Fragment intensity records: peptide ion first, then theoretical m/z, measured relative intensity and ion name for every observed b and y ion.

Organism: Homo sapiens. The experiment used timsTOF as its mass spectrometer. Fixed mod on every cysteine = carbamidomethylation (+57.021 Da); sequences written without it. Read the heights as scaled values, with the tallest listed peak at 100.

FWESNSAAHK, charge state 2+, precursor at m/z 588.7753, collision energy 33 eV
843.396=100.00 (y8)
714.353=33.81 (y7)
284.172=33.33 (y2)
355.209=27.39 (y3)
627.321=22.62 (y6)
664.273=19.52 (b5)
1029.475=18.81 (y9)
463.198=17.14 (b3)
426.246=16.91 (y4)
513.278=16.19 (y5)
550.230=14.28 (b4)
1030.438=13.33 (b9)
334.155=12.85 (b2)
751.305=6.67 (b6)

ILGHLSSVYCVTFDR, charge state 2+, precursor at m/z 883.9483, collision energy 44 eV
1233.557=100.00 (y10)
1146.525=97.41 (y9)
1059.493=85.69 (y8)
1130.566=74.02 (b10)
797.361=71.44 (y6)
1330.682=71.44 (b12)
421.256=67.53 (b4)
708.404=67.53 (b7)
637.330=62.35 (y5)
621.372=50.63 (b6)
1346.641=46.75 (y11)
534.340=45.46 (b5)
807.472=33.76 (b8)
437.214=29.86 (y3)
970.536=25.98 (b9)
960.424=24.67 (y7)
538.262=15.59 (y4)

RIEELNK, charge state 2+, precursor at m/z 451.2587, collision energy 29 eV
528.278=100.00 (b4)
755.405=69.29 (b6)
641.362=63.62 (b5)
399.235=36.25 (b3)
270.192=20.17 (b2)
374.240=15.16 (y3)
261.156=8.12 (y2)
503.282=7.85 (y4)
632.325=4.33 (y5)
745.409=3.65 (y6)

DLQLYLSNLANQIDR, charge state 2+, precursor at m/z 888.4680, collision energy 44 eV
633.324=100.00 (b5)
645.331=93.99 (y5)
290.146=71.00 (y2)
716.369=58.98 (y6)
470.261=47.00 (b4)
1030.528=9.00 (y9)